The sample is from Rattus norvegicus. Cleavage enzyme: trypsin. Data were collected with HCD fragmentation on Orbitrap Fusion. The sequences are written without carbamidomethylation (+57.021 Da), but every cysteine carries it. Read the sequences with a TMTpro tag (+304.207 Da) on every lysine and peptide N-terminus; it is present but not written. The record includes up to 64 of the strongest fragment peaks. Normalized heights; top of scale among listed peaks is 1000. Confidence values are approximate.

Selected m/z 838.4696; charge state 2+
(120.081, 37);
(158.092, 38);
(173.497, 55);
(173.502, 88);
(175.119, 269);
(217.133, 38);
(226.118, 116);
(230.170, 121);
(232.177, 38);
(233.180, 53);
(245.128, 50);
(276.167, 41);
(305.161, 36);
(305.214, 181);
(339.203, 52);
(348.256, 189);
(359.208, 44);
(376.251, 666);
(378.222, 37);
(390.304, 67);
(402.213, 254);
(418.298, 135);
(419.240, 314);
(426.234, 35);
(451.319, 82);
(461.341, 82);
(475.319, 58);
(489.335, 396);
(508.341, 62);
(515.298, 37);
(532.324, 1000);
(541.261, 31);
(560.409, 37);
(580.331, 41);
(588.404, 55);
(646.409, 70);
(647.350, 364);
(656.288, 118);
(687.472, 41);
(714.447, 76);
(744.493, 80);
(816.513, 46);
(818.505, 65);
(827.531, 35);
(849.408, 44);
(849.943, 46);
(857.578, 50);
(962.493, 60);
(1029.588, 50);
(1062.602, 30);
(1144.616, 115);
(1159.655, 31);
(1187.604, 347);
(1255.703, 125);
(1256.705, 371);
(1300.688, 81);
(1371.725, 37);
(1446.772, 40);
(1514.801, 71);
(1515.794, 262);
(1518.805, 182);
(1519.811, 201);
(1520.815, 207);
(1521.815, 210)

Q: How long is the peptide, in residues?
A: Number of residues: 12.

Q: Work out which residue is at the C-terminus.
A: R, that is, arginine.

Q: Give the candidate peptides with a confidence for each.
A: ALPQLSDDIPFR
ID confidence: secure, 99%

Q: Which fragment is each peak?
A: {"532.324": "y_4", "376.251": "b_1", "489.335": "b_2", "647.350": "y_5", "1187.604": "y_10", "419.240": "y_3", "175.119": "y_1", "402.213": "y_3-NH3", "348.256": "a_1", "305.214": "cleaved tag", "656.288": "internal-PQLSDD", "226.118": "internal-PQ", "1144.616": "b_8", "461.341": "a_2", "1300.688": "y_11", "714.447": "b_4", "962.493": "y_8", "339.203": "internal-LPQ", "1029.588": "b_7", "245.128": "internal-PF", "849.408": "y_7", "158.092": "y_1-NH3", "217.133": "internal-PF-CO", "120.081": "imm(F)", "515.298": "y_4-NH3", "305.161": "y_2-NH3", "827.531": "b_5", "426.234": "internal-PQLS", "541.261": "internal-PQLSD"}
Likely also present: IGIVGLPNVGK/2 at m/z 838.04, with y_1 451.319, b_2 475.319, y_2 508.341, b_3 588.404, b_4 687.472, b_5 744.493, y_5 818.505, b_6 857.578